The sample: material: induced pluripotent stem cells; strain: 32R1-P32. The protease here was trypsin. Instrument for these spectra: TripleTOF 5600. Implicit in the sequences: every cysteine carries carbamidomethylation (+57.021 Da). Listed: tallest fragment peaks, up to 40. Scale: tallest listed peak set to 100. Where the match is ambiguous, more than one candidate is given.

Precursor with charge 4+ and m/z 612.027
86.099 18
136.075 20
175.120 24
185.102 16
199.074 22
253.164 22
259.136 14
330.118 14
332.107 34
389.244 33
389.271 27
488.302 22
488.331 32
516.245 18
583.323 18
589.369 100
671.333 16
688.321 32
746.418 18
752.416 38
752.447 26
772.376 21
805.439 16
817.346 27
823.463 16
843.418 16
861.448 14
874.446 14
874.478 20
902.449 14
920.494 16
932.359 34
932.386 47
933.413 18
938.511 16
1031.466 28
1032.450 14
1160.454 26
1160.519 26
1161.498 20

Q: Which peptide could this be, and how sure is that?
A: IRCEEEDVEMSEDAYTVLTR (high, 99%)

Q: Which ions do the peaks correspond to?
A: {"86.099": "imm(L/I)", "136.075": "imm(Y)", "175.120": "y1", "253.164": "b2-NH3", "259.136": "y2-NH3", "332.107": "internal SED", "389.244": "y3", "589.369": "y5", "688.321": "b5", "752.416": "y6", "817.346": "b6", "823.463": "y7", "920.494": "y8-H2O", "932.386": "b7", "938.511": "y8", "1031.466": "b8"}

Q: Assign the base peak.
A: It is y5 at m/z 589.369: the last 5 residues (TVLTR), charge 1+.

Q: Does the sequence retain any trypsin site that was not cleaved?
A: Yes, 1: after R2.